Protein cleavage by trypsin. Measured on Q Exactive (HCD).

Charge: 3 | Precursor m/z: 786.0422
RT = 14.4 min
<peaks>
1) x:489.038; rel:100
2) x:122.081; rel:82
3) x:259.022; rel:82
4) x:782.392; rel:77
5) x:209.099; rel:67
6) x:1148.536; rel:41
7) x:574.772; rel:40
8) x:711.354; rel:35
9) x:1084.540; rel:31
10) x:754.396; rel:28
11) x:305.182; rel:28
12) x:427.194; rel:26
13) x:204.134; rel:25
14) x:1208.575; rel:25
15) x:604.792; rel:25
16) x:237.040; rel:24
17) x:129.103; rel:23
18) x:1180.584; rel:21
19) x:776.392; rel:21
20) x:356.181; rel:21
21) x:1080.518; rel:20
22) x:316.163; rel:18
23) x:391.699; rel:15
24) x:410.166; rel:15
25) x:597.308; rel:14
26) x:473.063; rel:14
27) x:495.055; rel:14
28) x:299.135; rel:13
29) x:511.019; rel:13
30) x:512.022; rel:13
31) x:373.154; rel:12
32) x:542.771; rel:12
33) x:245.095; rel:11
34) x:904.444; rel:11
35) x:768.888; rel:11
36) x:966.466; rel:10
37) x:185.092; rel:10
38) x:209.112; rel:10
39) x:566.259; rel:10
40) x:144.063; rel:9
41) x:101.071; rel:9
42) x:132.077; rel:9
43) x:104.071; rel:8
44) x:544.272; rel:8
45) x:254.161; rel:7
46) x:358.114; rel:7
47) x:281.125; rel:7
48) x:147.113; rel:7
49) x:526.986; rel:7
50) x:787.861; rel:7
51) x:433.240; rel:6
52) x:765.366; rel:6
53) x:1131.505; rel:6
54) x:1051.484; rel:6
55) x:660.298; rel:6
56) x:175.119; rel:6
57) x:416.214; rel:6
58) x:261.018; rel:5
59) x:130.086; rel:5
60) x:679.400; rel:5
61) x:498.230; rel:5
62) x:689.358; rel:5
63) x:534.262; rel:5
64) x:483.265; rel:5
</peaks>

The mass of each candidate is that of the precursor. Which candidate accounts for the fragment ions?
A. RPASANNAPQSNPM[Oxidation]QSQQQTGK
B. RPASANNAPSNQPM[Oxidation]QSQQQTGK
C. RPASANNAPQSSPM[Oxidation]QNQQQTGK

B fits best. Matched b and y ions per candidate: 20 for A, 22 for B and 13 for C.

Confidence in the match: 99%
Annotation:
m/z 101.071: Q immonium
m/z 129.103: y1-H2O
m/z 130.086: y1-NH3
m/z 147.113: y1
m/z 204.134: y2
m/z 254.161: b2
m/z 281.125: internal PSN-H2O
m/z 299.135: internal PSN
m/z 305.182: y3
m/z 356.181: b7^2
m/z 373.154: internal QPM[Oxidation]
m/z 391.699: b8^2
m/z 416.214: y4-NH3
m/z 427.194: internal PSNQ
m/z 433.240: y4
m/z 483.265: b5
m/z 542.771: y10-CH4SO^2
m/z 544.272: y5-NH3
m/z 566.259: y10-NH3^2
m/z 574.772: y10^2
m/z 597.308: b6
m/z 604.792: b12^2
m/z 689.358: y6
m/z 711.354: b7
m/z 754.396: a8
m/z 765.366: b8-NH3
m/z 776.392: y7
m/z 782.392: b8
m/z 787.861: y14^2
m/z 904.444: y8
m/z 966.466: b10
m/z 1051.484: y9
m/z 1080.518: b11
m/z 1084.540: y10-CH4SO
m/z 1131.505: y10-NH3
m/z 1148.536: y10
m/z 1180.584: a12
m/z 1208.575: b12